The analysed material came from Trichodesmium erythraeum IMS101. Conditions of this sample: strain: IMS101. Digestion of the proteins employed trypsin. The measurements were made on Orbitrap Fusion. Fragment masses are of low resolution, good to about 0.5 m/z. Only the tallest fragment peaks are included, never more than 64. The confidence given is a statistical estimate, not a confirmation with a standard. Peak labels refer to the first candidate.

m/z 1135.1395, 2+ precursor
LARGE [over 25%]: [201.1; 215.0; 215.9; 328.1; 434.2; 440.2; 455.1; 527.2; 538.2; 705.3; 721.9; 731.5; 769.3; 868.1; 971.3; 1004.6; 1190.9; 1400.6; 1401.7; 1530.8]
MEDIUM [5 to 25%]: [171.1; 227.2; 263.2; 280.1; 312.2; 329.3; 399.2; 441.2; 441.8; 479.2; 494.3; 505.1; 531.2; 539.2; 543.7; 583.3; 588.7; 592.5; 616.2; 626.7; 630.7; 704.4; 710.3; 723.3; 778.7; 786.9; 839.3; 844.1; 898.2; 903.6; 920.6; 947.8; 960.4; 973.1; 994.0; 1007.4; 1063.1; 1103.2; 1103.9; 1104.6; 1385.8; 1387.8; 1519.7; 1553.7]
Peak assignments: 434.2 is y4; 705.3 is y7 +TIG; 1004.6 is y10 +GLE; 1400.6 is y14; 971.3 is y19(2+); 215.0 is b2 +DV; 328.1 is b3 +L
Ranking: {"DVLLLDVTPLSVGLETIGGVMK": "90%"}
Formula: C102H177N23O32S; Theoretical neutral mass: 2268.2651 Da; Precursor mass error: -0.3 ppm; Intensity explained: 20%; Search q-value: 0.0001; Protein: Chaperone protein DnaK (dnaK, Q10XJ2); Observed mass: 2268.264 Da; Residues the ladder does not order: D1-V2, L4-T8, P9-V12, G13-E15, T16-G18, G19-K22